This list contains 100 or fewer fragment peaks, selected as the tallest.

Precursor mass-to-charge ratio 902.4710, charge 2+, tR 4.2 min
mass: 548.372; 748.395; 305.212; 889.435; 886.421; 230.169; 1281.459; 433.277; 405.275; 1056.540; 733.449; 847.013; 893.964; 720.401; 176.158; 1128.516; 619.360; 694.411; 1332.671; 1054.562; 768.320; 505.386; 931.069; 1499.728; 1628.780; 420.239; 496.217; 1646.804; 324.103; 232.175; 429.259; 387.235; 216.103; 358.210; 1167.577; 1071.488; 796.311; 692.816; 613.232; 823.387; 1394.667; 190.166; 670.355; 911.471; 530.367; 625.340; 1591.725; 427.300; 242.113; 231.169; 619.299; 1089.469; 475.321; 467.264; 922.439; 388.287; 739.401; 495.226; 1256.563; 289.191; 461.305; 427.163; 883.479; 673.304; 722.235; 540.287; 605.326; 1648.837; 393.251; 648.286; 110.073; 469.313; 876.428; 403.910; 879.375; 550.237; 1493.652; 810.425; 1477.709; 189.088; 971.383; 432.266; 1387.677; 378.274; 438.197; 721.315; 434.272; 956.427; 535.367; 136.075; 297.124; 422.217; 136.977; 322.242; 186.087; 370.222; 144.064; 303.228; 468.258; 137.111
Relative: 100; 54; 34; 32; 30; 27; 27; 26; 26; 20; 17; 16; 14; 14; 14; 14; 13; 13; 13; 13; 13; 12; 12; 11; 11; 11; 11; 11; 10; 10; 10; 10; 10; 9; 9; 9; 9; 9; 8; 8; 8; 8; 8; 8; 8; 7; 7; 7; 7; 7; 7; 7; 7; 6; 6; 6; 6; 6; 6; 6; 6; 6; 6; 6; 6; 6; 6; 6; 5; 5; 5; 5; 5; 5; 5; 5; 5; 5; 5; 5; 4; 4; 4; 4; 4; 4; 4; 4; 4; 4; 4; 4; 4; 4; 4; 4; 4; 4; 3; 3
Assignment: [TMTpro]-QWEYC[Carbamidomethyl]GQPK[TMTpro]
Chance of being right: 99%
Theoretical neutral mass: 1802.9271 Da; Precursor error: +0.2 ppm; Intensity explained: 35%; Bond coverage: 7 of 8; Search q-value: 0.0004; Protein's organism: Homo sapiens; Residues whose order the peaks leave open: P8-K9
Assignments: y2+ (548.37), b3+ (748.40), cleaved tag (305.21), b1+ (433.28), a1+ (405.28), y6+ (1056.54), y4+ (733.45), precursor-NH3++ (893.96), a3+ (720.40), b6+ (1128.52), b2+ (619.36), y7-H2O+ (1167.58), b5+ (1071.49), b4+ (911.47), b7+ (1256.56), immonium Y (136.08)

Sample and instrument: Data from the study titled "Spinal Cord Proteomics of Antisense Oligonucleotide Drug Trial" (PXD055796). Sample species: Homo sapiens. Peptides were generated by digestion with trypsin. Acquisition details: instrument Orbitrap Astral, fragmentation HCD.